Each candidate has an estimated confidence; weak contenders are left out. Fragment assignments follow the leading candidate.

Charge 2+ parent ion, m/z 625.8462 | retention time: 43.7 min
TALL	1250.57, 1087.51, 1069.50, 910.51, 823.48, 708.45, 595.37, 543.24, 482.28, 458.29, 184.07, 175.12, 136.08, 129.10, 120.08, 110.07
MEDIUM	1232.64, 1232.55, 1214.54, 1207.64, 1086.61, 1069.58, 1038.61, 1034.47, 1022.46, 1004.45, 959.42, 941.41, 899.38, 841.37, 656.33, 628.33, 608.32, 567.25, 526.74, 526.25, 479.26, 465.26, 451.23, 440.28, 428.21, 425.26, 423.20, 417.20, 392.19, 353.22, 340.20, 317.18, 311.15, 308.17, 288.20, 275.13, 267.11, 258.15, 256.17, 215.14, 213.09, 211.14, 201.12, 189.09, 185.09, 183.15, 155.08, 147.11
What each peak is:
y1: 175.12
y2: 288.20
y3: 425.26
y4: 482.28
y5: 595.37
y6: 708.45
y7: 823.48
y8: 910.51
y9: 1038.61
b2: 213.09
b4: 428.21
b5: 543.24
b6: 656.33
y4-NH3: 465.26
a2: 185.09
a6: 628.33
int LGH: 308.17
H immonium: 110.07
Possible identities:
#1 (-17.03)-QTKSDILGHLR	99%
Modifications: cyclisation to pyroglutamate on the N-terminus | Calculated monoisotopic mass: 1249.6779 Da | Error: -0.0 ppm | Backbone bonds with an ion: 9 of 10 | Protein match: Collagen alpha-3(VI) chain (COL6A3, P12111) | Residues: 697-707 | Order taken from the database: Q1-T2

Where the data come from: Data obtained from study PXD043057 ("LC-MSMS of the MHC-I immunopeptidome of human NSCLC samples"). The sample derives from Homo sapiens. Recorded for this sample: material: lung tumor tissue; clinical group: non-small cell lung carcinoma; extract: MHC class I immunoprecipitation (W6/32), eluted peptides. No protease was added before measurement. Mass spectrometer used: orbitrap.